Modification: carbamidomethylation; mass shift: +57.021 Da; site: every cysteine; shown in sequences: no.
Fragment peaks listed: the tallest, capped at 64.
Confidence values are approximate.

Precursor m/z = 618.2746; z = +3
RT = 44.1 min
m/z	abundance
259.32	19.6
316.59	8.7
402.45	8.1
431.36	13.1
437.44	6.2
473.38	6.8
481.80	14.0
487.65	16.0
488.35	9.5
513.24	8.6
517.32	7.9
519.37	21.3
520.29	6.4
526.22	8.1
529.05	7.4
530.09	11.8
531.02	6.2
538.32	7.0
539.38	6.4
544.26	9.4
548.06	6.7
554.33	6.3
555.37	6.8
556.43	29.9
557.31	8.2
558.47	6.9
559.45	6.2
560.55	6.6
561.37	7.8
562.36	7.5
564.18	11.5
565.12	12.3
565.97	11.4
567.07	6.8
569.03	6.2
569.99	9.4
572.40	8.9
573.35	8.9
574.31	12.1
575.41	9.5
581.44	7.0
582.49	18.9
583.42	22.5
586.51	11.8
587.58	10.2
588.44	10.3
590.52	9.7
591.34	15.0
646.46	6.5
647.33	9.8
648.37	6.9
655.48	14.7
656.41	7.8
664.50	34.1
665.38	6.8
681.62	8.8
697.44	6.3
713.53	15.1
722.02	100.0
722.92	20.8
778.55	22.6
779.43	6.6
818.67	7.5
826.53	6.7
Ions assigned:
* 402.45 = y3
* 517.32 = y4
* 259.32 = y4^2+
* 556.43 = y9^2+
* 664.50 = y11^2+
* 722.02 = y12^2+
* 481.80 = y12^3+
* 778.55 = y13^2+
* 526.22 = b4
* 431.36 = y7^2+ or b7-H2O^2+
* 487.65 = y8^2+ or b8-H2O^2+
Peptide call: (pyro)-QWIDESHLNDDDRAR - 99%
Calculated monoisotopic mass: 1851.8136 Da
Explained intensity: 35%
Backbone bonds with an ion: 6 of 14
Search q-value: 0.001
Protein: Poly(3-hydroxyalkanoate) polymerase 2 (phaC-II, Q88D23)
Protein's organism: Pseudomonas putida
Neutral mass: 1851.802 Da
Stretches of unproven order: Q1-W2, E5-S6, H7-D11, R13-R15

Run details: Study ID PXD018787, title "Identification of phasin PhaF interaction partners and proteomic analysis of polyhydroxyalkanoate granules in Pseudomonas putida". The sample is from Pseudomonas putida KT2440. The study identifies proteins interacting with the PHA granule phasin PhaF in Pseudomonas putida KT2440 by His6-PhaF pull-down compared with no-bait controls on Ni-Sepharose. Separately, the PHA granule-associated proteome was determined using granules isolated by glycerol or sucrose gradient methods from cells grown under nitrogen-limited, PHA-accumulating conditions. Experimental condition: strain: KT2440; material: PHA granules; medium: M63 nitrogen-limited minimal medium with 15 mM sodium octanoate; time: 24 hours; extract: sucrose gradient granule isolation. Proteins were cut into peptides with trypsin. Acquisition details: instrument LTQ Orbitrap Velos, fragmentation CID. Low-resolution MS/MS; allow 0.5 m/z on fragment masses.